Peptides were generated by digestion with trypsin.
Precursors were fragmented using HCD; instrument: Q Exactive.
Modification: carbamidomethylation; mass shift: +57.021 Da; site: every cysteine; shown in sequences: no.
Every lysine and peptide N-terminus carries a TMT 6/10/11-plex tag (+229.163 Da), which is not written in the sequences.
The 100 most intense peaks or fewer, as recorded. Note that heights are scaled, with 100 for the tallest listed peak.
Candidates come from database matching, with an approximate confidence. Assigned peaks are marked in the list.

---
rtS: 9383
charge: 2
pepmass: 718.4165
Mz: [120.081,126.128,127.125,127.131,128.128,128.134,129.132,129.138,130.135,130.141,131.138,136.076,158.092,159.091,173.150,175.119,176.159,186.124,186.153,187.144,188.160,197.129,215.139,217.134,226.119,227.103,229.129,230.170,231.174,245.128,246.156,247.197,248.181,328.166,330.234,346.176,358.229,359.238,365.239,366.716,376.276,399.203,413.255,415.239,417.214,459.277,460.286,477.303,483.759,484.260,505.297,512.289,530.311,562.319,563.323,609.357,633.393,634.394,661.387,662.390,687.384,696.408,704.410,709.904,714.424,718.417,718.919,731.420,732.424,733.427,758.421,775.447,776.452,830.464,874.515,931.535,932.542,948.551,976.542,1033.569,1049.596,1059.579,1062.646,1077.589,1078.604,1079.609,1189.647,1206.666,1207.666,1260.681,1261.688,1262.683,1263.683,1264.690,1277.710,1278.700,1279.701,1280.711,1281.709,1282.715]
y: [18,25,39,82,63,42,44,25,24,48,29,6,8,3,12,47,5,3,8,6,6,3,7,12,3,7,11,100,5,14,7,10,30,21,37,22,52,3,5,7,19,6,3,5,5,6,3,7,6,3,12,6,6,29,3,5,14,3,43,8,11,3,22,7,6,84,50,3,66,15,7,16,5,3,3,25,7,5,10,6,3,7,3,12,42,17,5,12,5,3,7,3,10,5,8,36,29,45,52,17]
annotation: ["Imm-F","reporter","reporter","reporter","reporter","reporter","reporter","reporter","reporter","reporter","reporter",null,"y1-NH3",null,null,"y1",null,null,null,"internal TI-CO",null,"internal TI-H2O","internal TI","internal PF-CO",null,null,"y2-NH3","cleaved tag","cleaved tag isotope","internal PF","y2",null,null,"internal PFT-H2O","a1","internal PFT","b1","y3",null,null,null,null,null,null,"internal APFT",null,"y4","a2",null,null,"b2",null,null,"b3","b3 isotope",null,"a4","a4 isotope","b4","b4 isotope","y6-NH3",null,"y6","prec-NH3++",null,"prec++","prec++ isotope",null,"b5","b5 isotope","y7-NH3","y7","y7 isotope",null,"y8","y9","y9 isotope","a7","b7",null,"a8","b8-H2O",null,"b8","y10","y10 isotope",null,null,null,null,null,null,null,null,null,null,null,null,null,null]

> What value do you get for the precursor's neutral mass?
The neutral mass is 1434.818 Da, from (m/z − 1.00728) × 2.

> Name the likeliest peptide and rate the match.
QFGVAPFTIAR (99%)

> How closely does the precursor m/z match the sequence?
The mass error is -0.1 ppm, as the calculated m/z is 718.4166.

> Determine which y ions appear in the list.
y1, y2, y3, y4, y6, y7, y8, y9 and y10.

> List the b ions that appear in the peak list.
b1, b2, b3, b4, b5, b7 and b8.

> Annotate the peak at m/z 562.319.
The ion b3 accounts for m/z 562.319: the first 3 residues (QFG), charge 1+.